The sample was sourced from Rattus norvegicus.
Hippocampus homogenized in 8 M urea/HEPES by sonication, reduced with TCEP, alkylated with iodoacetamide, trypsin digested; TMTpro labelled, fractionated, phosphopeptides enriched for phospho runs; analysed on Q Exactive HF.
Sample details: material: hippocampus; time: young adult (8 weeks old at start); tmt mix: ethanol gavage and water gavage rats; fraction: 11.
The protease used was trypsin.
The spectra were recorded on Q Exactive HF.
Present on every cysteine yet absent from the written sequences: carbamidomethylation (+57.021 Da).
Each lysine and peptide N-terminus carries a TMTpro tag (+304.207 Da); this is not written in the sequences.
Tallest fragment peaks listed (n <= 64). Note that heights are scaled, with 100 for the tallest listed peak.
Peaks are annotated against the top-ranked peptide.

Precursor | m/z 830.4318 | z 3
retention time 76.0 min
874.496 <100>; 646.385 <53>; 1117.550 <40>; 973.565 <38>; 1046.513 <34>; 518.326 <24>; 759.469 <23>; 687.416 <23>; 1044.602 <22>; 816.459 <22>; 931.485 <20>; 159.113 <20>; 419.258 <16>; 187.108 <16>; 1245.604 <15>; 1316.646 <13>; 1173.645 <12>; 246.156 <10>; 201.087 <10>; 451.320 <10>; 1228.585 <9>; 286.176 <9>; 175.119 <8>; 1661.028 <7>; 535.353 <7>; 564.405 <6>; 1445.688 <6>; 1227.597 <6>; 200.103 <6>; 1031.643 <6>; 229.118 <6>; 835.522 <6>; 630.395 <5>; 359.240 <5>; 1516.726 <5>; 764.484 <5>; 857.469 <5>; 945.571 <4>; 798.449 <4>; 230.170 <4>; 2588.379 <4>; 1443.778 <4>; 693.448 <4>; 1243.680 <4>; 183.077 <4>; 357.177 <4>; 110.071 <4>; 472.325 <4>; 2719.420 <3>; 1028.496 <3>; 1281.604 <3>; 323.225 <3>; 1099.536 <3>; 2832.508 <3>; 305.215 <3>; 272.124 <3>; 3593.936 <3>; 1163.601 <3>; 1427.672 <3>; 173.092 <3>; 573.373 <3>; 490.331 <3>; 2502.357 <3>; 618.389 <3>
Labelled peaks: int. AE-28 at 173.092, y1 at 175.119, int. AE-18 at 183.077, int. AQ at 200.103, int. AE at 201.087, int. LD at 229.118, y2 at 246.156, int. AEA at 272.124, intact tag at 305.215, int. QLD at 357.177, y3 at 359.240, b1 at 419.258, y4 at 472.325, a2 at 490.331, b2 at 518.326, y5 at 573.373, a3 at 618.389, y6 at 630.395, b3 at 646.385, y7 at 687.416, b4 at 759.469, y8-18 at 798.449, y8 at 816.459, b5-17 at 857.469, b5 at 874.496, y9 at 931.485, a6 at 945.571, b6 at 973.565, y10-18 at 1028.496, b7 at 1044.602, y10 at 1046.513, y11-18 at 1099.536, y11 at 1117.550, b8 at 1173.645, y12-18 at 1227.597, y12-17 at 1228.585, y12 at 1245.604, y13 at 1316.646, y14-18 at 1427.672, b11 at 1443.778, y14 at 1445.688, y15 at 1516.726
Call: NVQLDVAEAQADDEGGTLIAR (0.99)
Elemental formula: C98[13C]7H174N28[15N]2O39; Explained intensity: 82%; Cleavages seen: 20 of 20; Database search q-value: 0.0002; Protein: Zinc finger FYVE domain-containing protein 1 (Zfyve1, D4A3T4); Residues: 659-679; Organism: Rattus norvegicus; Observed mass: 2488.274 Da; Order taken from the database: none